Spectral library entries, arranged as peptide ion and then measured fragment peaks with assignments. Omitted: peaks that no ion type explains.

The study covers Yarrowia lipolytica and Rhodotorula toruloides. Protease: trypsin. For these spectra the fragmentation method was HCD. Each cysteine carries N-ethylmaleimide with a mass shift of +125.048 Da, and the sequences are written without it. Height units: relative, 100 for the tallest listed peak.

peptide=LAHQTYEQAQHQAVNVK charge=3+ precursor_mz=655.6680
- 110.070|38 Imm-H
- 147.112|16 y1
- 322.185|26 b3
- 360.222|10 y3
- 530.327|32 y5
- 594.296|100 y15^3
- 617.976|18 y16^3
- 641.364|21 y6-NH3
- 649.667|38 parent-H2O^3
- 658.389|39 y6
- 753.863|13 b13^2
- 758.378|26 y13^2
- 813.901|18 y14-NH3^2
- 822.414|19 y14^2
- 843.393|11 b7
- 860.409|20 b15^2
- 1042.490|17 b9
- 1170.554|13 b10
P(correct): 99%